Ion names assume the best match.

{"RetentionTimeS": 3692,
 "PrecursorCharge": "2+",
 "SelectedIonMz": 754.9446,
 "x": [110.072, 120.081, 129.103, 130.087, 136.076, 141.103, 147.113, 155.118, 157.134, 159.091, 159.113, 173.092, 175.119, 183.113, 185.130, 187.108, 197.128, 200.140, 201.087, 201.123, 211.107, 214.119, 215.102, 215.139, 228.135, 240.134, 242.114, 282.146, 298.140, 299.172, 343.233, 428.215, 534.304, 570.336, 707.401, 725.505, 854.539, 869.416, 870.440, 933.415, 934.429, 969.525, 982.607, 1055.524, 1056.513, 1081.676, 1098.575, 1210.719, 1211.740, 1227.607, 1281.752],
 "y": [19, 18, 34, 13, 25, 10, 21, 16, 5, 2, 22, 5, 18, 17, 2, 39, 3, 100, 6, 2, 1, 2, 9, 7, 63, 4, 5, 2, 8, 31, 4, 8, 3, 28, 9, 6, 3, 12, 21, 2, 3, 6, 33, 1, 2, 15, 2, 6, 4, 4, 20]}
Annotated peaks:
147.113	y1+ +K
343.233	y3+ +PV
725.505	y6+ +IRI
854.539	y7+ +E
982.607	y9+ +GA
1081.676	y10+ +V
1210.719	y11+ +E
1281.752	y12+ +A
228.135	b2+ +NI
299.172	b3+ +A
428.215	b4+ +E
129.103	y1-H2O+
130.087	y1-NH3+
211.107	b2-NH3+
282.146	b3-NH3+
200.140	a2+
157.134	int. IA-CO
173.092	int. AE-CO
185.130	int. IA
197.128	int. PV
201.087	int. AE
Putative IDs:
1. NIAEVGAEIRIPVK	99%
Molecular formula: C67H117N19O20; Calculated mass: 1507.8722 Da; Precursor mass error: +1.6 ppm; Precursor neutral mass: 1507.875 Da

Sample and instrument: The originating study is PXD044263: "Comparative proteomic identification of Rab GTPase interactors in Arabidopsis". Source species: Arabidopsis thaliana. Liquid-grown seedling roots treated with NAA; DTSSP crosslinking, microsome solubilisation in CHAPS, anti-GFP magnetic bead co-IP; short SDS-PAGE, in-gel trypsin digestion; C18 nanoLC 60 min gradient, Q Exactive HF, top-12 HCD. Sample conditions: strain: Col-0; material: roots; treatment: naphthyl acetic acid; dose: 5 µM; time: 3 days after treatment (17 days growth); medium: 0.3x Murashige and Skoog, 1% sucrose, liquid; extract: anti-GFP co-immunoprecipitation of crosslinked microsomes. enzyme=trypsin.